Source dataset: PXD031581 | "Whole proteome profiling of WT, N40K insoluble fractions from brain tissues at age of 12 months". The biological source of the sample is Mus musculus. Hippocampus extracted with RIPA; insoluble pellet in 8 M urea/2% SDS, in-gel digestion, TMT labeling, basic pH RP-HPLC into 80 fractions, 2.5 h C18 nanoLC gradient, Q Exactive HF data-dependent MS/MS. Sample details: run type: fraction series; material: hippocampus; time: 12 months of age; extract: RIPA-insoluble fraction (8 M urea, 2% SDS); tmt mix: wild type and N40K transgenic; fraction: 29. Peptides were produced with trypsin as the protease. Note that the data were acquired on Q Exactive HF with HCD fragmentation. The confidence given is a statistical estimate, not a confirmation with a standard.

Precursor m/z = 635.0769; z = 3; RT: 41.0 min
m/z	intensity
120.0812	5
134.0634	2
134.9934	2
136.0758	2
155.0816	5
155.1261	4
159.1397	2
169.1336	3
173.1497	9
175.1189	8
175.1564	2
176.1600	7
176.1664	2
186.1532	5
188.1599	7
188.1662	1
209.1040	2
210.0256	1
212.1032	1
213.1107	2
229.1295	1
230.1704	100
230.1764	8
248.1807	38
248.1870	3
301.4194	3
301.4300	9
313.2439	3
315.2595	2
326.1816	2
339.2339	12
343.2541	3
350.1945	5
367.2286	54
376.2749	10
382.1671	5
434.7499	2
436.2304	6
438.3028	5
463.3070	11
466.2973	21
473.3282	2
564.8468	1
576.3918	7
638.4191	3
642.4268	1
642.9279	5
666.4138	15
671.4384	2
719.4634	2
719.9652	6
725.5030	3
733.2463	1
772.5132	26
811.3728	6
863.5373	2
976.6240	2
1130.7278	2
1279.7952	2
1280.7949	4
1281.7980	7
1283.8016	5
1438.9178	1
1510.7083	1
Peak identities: 212.1032 internal-GPG, 230.1704 cleaved tag, 339.2339 a1, 367.2286 b1, 376.2749 y1, 438.3028 a2, 463.3070 y2, 466.2973 b2, 576.3918 y3, 642.4268 y8++, 666.4138 internal-PGPGK[+229.1629], 719.4634 y10++, 772.5132 y5
Call: [+229.1629]-HVPGPGK[+229.1629]PVLSK[+229.1629] - very strong
Modified residues: a TMT 6/10/11-plex tag on the N-terminus, a TMT 6/10/11-plex tag on K7 and a TMT 6/10/11-plex tag on K12
Calculated monoisotopic mass: 1902.2023 Da
Error: +3.4 ppm
Backbone bonds with an ion: 7 of 11
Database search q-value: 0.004
From protein: APC membrane recruitment protein 2 (Amer2, Q8CCJ4)
Residues the ladder does not order: P3-G4, P5-K7, P8-V9